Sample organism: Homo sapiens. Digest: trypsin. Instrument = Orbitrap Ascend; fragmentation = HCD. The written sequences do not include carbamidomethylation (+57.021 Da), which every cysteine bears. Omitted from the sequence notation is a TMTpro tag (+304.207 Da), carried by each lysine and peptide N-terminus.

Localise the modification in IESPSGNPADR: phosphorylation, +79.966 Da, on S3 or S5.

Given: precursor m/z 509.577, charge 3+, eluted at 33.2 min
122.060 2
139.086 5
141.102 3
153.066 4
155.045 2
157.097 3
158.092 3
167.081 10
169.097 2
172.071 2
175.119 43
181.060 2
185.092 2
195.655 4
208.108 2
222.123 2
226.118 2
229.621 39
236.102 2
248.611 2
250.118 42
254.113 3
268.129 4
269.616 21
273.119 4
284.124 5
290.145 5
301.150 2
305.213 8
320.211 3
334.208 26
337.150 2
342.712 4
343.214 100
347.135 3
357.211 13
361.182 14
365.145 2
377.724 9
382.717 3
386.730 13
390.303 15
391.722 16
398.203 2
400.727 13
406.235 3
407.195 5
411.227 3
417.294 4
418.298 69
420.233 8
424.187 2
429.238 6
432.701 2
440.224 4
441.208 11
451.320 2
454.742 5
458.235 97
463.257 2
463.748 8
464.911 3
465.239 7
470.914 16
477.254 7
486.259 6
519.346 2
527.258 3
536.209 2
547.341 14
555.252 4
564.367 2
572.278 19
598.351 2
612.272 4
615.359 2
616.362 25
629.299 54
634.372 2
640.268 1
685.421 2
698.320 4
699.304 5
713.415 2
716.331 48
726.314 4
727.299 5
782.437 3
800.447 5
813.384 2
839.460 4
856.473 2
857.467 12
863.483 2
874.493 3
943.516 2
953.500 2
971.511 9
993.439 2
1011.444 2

With the modification on S3 there is a fit to y8(2+) at 407.195, y7 at 716.331 and y8 at 813.384; with it on S5 there is not. The site turns out to be S3: IES[+79.9663]PSGNPADR.

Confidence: confident
Ion assignments:
y1 +R: 175.12
y2 +D: 290.15
y3 +A: 361.18
y4 +P: 458.24
y4(2+): 229.62
y5 +N: 572.28
y6 +G: 629.30
y7 +S: 716.33
y8 +P: 813.38
y8(2+): 407.20
b1 +I: 418.30
b2 +E: 547.34
y1-17: 158.09
y2-17: 273.12
y4-18: 440.22
y4-17: 441.21
y5-17: 555.25
y6-17: 612.27
y7-18: 698.32
y7-17: 699.30
y10-98: 1011.44
b3-98: 616.36
b4-98: 713.42
b5-98: 800.45
b6-98: 857.47
b7-98: 971.51
a1: 390.30
a2: 519.35
int. PA-28: 141.10
int. PS-28: 157.10
int. PS-18: 167.08
int. PA: 169.10
int. GN: 172.07
int. PS: 185.09
int. PAD: 284.12
intact tag: 305.21